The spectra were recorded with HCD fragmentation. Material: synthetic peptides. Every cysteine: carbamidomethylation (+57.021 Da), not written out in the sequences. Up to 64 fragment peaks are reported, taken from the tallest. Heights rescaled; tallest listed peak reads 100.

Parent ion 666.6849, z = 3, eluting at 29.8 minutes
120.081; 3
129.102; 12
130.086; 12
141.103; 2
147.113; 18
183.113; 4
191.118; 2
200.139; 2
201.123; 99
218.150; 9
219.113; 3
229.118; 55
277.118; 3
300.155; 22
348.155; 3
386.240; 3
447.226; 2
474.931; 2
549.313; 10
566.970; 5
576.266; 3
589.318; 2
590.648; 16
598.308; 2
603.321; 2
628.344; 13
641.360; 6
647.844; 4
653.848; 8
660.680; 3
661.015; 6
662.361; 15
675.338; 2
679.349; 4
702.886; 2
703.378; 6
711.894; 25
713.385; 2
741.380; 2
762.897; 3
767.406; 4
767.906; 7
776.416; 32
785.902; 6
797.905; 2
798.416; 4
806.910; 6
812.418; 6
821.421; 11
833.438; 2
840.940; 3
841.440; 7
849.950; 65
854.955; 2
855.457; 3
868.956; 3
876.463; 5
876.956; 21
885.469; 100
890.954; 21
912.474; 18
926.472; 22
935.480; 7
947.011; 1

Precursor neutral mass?
Neutral mass = 3 × (m/z − 1.00728) = 1997.033 Da.

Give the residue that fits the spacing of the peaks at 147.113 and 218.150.
That is a gap of 71.037, so it matches alanine (A) (residue mass 71.037).

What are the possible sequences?
1) DLAFEVPERGSRPASPAAK: 0.99

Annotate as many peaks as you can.
120.08,imm. F
129.10,y1-H2O
130.09,y1-NH3
147.11,y1
191.12,int(AF-CO)
200.14,y2-H2O
201.12,a2
218.15,y2
219.11,int(AF)
229.12,b2
277.12,int(FE)
300.16,b3
348.16,int(AFE)
386.24,y4
447.23,b4
549.31,y11^2
566.97,y16^3
576.27,b5
590.65,y17^3
628.34,y18^3
641.36,y7
653.85,y13-NH3^2
660.68,parent-H2O^3
661.02,parent-NH3^3
662.36,y13^2
675.34,b6
679.35,b12^2
702.89,y14-H2O^2
703.38,y14-NH3^2
711.89,y14^2
767.41,y15-H2O^2
767.91,y15-NH3^2
776.42,y15^2
797.91,b15-H2O^2
806.91,b15^2
840.94,y16-H2O^2
841.44,y16-NH3^2
849.95,y16^2
876.46,y17-H2O^2
876.96,y17-NH3^2
885.47,y17^2
890.95,b17^2
926.47,b18^2